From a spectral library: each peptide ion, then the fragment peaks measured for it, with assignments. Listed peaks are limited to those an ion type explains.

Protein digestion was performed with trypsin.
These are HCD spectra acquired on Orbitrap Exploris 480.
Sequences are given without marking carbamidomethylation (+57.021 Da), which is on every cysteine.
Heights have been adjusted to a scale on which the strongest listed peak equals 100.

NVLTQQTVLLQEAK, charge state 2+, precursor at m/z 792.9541
129.101 31 y(1)-H2O
130.085 9 y(1)-NH3
147.112 21 y(1)
185.163 5 int VL-CO
186.122 100 a(2)
200.137 7 y(2)-H2O
201.122 9 y(2)-NH3
212.101 5 int TQ-H2O
213.158 5 int VL
214.117 75 b(2)
218.148 23 y(2)
230.112 9 int TQ
242.148 7 int LQ
257.123 6 int QQ
258.107 4 int QE
327.200 23 b(3)
329.181 8 y(3)-H2O
347.190 7 y(3)
358.171 5 int TQQ
457.237 8 y(4)-H2O
458.223 7 y(4)-NH3
475.246 13 y(4)
570.326 6 y(5)-H2O
588.332 20 y(5)
701.415 25 y(6)
800.482 11 y(7)
901.535 21 y(8)
1012.562 9 y(9)-NH3
1029.585 21 y(9)
1140.622 11 y(10)-NH3
1157.640 14 y(10)
1241.675 6 y(11)-NH3
1258.690 26 y(11)
1371.774 15 y(12)
Certainty: confident, 99%

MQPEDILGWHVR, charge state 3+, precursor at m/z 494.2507
110.070 17 immonium H
158.092 5 y(1)-NH3
159.090 15 immonium W
175.118 32 y(1)
206.125 9 y(3)++
232.111 7 a(2)
243.078 28 b(2)-NH3
260.105 41 b(2)
274.186 17 y(2)
299.166 5 y(4)++
327.674 8 y(5)++
342.127 88 int PED
358.159 8 int EDI
381.164 7 int GWH
384.215 8 y(6)++
394.218 7 y(3)-NH3
407.880 10 y(10)+++
411.243 24 y(3)
440.760 4 y(7)++
455.212 23 int PEDI
597.319 16 y(4)
611.314 9 y(10)++
654.342 100 y(5)
666.842 4 y(11)-NH3++
750.398 7 y(6)-NH3
767.427 65 y(6)
880.506 21 y(7)
995.536 42 y(8)
1124.572 33 y(9)
Certainty: confident, 99%